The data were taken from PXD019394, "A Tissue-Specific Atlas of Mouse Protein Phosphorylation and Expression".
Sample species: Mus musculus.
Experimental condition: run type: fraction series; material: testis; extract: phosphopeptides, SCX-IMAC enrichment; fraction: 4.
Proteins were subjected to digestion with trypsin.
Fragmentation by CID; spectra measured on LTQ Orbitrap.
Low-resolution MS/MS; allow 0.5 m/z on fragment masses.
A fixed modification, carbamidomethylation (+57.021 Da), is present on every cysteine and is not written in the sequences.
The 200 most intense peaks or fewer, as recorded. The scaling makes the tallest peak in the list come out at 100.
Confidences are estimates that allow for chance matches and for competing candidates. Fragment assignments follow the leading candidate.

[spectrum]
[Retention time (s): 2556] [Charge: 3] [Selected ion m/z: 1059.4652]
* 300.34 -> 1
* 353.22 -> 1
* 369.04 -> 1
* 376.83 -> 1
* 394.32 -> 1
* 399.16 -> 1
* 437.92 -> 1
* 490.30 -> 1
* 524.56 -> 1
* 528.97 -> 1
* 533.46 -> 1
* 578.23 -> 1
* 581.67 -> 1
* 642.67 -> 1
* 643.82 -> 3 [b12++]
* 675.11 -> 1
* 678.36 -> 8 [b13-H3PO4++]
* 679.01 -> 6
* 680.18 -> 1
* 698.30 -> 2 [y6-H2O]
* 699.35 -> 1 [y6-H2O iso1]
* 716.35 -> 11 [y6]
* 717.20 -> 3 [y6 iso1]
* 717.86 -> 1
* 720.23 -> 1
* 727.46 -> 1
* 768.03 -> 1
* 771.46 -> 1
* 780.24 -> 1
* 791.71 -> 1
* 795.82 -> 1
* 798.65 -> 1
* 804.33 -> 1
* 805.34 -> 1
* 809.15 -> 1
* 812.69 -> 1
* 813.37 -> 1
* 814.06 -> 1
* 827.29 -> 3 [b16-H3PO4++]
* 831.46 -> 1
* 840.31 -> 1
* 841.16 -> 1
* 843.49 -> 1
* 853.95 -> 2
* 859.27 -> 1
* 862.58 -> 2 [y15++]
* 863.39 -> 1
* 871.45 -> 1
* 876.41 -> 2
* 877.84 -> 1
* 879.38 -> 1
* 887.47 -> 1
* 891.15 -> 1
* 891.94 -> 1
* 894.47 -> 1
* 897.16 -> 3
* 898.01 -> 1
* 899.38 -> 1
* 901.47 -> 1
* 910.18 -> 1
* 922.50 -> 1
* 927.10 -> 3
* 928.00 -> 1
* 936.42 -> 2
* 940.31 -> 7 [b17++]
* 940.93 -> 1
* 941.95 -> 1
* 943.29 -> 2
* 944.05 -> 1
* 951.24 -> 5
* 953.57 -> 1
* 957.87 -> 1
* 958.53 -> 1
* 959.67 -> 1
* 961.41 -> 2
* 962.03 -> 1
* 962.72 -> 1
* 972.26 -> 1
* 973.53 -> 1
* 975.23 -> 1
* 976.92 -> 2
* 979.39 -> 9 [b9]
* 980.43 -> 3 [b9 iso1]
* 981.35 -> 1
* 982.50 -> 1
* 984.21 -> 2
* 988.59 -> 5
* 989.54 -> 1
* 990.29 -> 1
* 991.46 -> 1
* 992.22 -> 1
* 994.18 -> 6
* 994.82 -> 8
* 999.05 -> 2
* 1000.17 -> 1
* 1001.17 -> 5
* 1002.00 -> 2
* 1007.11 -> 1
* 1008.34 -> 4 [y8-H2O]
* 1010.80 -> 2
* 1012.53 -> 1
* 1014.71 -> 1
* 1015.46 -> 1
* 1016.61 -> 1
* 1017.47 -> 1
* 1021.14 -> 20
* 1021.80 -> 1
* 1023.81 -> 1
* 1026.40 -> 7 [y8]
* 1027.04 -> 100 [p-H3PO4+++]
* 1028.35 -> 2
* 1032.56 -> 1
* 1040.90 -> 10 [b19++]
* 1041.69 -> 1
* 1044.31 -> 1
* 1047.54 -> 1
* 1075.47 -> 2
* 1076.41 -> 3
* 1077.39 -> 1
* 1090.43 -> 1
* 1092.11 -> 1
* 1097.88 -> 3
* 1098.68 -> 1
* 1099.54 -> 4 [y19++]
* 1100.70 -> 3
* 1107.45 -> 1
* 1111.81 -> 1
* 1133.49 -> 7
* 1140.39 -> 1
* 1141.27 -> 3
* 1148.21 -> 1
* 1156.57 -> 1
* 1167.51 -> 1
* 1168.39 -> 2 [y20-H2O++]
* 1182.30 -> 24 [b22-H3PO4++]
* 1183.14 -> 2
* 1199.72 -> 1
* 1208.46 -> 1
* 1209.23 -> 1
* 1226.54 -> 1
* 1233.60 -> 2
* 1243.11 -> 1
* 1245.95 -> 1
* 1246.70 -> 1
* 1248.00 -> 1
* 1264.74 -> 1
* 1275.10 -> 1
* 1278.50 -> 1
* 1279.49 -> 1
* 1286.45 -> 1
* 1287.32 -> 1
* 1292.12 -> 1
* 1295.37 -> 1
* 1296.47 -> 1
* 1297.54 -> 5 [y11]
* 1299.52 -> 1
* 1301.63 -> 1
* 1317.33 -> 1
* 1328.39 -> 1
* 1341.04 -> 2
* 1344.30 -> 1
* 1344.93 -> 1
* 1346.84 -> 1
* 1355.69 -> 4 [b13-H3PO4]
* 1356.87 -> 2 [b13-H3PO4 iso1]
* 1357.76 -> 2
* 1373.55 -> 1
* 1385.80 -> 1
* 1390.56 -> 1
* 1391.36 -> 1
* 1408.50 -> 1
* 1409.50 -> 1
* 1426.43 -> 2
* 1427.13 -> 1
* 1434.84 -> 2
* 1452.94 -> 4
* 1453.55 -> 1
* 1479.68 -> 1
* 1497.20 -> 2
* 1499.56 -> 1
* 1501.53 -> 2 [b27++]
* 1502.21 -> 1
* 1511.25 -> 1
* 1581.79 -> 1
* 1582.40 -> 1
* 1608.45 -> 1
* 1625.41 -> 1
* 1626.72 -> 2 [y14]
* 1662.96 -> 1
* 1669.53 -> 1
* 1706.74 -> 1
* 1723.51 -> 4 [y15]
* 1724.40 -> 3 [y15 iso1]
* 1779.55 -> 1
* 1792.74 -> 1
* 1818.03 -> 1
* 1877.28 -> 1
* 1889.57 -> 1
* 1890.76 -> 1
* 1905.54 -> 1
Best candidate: [+42.0106]-AADVSVTHRPPLS[+79.9663]PEAEAEAET[+79.9663]PETVDR, probability 95%
Molecular formula: C127H204N36O55P2 | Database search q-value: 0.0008 | Protein: Ribonucleoprotein PTB-binding 1 (Raver1, Q9CW46) | Residues: 2-29 | Observed mass: 3175.374 Da